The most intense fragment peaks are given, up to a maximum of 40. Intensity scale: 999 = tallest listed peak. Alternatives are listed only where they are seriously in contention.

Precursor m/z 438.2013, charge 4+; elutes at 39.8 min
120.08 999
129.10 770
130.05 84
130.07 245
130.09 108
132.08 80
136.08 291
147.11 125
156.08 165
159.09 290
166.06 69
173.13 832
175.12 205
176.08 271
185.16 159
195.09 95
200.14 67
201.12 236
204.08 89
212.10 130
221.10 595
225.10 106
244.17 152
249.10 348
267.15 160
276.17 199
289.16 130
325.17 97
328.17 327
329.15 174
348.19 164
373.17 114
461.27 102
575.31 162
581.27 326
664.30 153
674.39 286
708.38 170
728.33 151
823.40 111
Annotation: imm F (120.08); imm Y (136.08); y1 (175.12); y3++ (212.10); y2 (276.17); y5 (581.27); y6 (728.33)
Candidate: PVEDFDYVGFGTM(ox)TR
Confidence: tentative
Also possible: none in contention

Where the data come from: Conditions of this sample: material: conidial surface peptides (trypsin shaving); medium: potato dextrose agar. Digestion protease: trypsin. The experiment used Q Exactive HF as its mass spectrometer.